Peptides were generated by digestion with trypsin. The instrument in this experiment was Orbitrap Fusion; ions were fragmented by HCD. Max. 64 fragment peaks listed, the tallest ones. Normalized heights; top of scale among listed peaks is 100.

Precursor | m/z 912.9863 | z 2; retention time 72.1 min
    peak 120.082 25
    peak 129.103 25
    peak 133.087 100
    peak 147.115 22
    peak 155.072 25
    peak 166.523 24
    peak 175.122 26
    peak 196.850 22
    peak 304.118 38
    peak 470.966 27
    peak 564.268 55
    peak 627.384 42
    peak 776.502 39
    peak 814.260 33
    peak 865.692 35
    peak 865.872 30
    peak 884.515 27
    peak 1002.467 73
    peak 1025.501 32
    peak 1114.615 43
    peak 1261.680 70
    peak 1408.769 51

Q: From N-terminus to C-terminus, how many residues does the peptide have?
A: 15 residues in total.

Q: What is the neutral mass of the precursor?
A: The calculation (m/z − 1.00728) × 2 returns 1823.958 Da.

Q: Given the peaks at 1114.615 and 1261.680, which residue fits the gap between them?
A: Measured gap 147.065 versus residue mass 147.068: a match to phenylalanine (F).

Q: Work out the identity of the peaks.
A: 175.122 is y1 +R, 627.384 is y5, 884.515 is y7 +EK, 1114.615 is y9 +TE, 1261.680 is y10 +F, 1408.769 is y11 +F, 304.118 is b3 +TSD, 564.268 is b5 +LF, 120.082 is immonium F

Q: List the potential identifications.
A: TSDLFFTEEKPILER
Confidence: 99%

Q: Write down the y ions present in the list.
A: y1, y5, y7, y9, y10 and y11.

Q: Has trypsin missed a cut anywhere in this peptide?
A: None were missed.

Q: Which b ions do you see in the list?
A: b3 and b5.

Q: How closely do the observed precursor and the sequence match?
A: +15.1 ppm, based on a calculated m/z of 912.9725.